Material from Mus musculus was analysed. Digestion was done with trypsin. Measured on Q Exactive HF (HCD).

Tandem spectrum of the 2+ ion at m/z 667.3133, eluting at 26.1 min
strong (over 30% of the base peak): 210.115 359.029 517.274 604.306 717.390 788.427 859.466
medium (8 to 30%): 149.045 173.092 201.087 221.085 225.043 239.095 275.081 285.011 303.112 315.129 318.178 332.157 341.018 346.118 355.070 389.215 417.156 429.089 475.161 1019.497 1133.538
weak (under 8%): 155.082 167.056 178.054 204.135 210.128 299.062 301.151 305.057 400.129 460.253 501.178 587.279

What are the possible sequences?
AENC[Carbamidomethyl]AALSGAANGK
Match probability: 0.99
Competing matches: none found

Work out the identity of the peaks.
y2	204.135
y3	318.178
y4	389.215
y5	460.253
y6	517.274
y7	604.306
y8	717.390
y9	788.427
y10	859.466
y11	1019.497
y12	1133.538
b2	201.087
b3	315.129
b4	475.161
y3-NH3	301.151
y7-NH3	587.279
a2	173.092
NC[Carbamidomethyl] internal	275.081
C[Carbamidomethyl]AA internal	303.112
NC[Carbamidomethyl]A internal	346.118
NC[Carbamidomethyl]AA internal	417.156

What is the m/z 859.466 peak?
The identity of the m/z 859.466 peak is y10: the last 10 residues (AALSGAANGK), charge 1+.